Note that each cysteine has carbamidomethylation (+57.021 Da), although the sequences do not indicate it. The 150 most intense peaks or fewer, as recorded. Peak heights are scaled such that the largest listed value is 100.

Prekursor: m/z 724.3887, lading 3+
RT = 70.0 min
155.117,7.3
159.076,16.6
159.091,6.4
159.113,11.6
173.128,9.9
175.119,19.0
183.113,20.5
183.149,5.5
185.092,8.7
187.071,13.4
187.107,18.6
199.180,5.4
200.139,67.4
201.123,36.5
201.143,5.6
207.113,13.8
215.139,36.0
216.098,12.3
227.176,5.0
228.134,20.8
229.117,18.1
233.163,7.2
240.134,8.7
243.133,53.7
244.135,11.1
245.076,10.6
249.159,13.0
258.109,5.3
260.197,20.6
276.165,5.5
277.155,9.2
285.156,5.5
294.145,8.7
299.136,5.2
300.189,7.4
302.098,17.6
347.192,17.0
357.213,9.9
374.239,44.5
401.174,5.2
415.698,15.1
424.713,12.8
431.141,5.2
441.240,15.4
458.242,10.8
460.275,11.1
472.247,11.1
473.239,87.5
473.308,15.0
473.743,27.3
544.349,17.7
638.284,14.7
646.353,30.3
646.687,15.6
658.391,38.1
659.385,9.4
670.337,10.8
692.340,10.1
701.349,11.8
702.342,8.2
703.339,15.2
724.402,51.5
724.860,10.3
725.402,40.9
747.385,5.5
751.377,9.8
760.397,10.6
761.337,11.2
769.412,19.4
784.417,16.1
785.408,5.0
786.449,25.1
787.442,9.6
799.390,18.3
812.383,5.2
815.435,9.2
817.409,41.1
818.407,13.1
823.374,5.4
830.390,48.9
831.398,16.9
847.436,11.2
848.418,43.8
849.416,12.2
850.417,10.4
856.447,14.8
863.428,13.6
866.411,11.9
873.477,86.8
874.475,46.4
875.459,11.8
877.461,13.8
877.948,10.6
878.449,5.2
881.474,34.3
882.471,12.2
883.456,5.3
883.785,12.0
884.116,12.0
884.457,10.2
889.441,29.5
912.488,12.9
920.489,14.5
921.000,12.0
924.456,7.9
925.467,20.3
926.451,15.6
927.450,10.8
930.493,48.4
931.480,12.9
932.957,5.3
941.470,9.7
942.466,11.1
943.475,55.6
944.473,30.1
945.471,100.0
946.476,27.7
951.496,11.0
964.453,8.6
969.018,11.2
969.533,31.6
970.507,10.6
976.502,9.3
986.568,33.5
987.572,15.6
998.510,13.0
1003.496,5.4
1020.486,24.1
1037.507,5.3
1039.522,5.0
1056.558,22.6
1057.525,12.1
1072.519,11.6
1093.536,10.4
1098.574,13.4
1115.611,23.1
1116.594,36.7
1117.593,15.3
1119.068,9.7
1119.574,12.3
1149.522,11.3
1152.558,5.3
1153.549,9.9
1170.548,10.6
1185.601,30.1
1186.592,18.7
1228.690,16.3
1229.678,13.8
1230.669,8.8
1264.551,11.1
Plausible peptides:
  IEKTENDILELSQNAVNLK, probability 0.99
Mods: none | Error: -1.8 ppm | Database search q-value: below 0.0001 | Protein: V-type proton ATPase subunit a (100121052, A0A7M7G590) | Protein positions: 102-120 | Taxon: Nasonia vitripennis | Order taken from the database: I1-E2, K3-D7, L18-K19
Interpreted peaks:
215.139,a2
243.133,b2
244.135,b2 isotope
260.197,y2
285.156,NAV internal
357.213,y3-NH3
374.239,y3
415.698,b7²⁺
472.247,b8²⁺
473.239,KTEN internal
473.308,y4
544.349,y5
658.391,y6
769.412,y7-NH3
786.449,y7
812.383,b7-H2O
830.390,b7
831.398,b7 isotope
856.447,y8-NH3
873.477,y8
874.475,y8 isotope
925.467,b8-H2O
926.451,b8-NH3
927.450,b8-NH3 isotope
943.475,b8
944.473,b8 isotope
969.533,y9-NH3
986.568,y9
987.572,y9 isotope
1039.522,b9-NH3
1056.558,b9
1098.574,y10-NH3
1115.611,y10
1185.601,b10
1228.690,y11
Further peaks fit a co-eluting peptide: SVIPEKDVTFLPPITQM[Oxidation]DK (3+, m/z 725.39): b2 187.107, b3 300.189, y5 638.284, y7 848.418, y8 945.471, b10 1116.594, b11 1229.678

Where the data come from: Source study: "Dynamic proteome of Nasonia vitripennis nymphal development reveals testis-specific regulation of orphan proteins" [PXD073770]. The analysed material came from Nasonia vitripennis. The digest was prepared with trypsin. Instrument for these spectra: Q Exactive HF.